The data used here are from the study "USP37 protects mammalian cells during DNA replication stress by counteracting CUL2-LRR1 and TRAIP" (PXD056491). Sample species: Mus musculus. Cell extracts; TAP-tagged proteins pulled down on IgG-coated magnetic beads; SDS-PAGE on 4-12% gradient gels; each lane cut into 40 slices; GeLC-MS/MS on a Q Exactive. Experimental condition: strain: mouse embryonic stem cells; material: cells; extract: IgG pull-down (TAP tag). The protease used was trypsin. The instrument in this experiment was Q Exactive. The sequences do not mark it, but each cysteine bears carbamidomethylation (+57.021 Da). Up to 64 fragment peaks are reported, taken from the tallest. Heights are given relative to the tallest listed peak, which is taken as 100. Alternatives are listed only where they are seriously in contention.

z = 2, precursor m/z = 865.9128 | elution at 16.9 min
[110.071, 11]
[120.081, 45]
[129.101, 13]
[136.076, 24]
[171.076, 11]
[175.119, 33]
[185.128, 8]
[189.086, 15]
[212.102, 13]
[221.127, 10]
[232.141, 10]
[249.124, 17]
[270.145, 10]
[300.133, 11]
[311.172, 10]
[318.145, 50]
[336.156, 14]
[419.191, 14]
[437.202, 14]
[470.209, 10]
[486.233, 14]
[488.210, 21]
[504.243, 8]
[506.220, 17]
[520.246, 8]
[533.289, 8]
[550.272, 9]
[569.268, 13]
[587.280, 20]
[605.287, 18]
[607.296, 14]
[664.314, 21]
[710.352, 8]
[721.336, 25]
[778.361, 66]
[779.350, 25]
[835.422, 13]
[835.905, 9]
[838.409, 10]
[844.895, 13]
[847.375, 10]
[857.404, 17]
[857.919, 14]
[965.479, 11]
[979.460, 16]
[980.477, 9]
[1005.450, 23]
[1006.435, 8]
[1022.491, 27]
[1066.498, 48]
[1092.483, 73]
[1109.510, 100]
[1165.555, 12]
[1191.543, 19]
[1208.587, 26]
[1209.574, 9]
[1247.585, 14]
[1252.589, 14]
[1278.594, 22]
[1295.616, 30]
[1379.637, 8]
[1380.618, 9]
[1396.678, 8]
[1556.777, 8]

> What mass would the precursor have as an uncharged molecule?
With 1.00728 as the proton mass, (m/z − 1.00728) × 2 = 1729.811 Da.

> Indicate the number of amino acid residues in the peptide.
Number of residues: 19.

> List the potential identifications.
  TSFTSVSRSGGGGGGGFGR	confident, 99%

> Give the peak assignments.
175.119 is y1 | 232.141 is y2 | 550.272 is y6 | 607.296 is y7 | 664.314 is y8 | 721.336 is y9 | 778.361 is y10 | 189.086 is b2 | 336.156 is b3 | 437.202 is b4 | 847.375 is y11-H2O | 171.076 is b2-H2O | 318.145 is b3-H2O | 419.191 is b4-H2O | 506.220 is b5-H2O | 605.287 is b6-H2O | 857.404 is p-NH3++ | 120.081 is immonium F

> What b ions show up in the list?
b2, b3 and b4.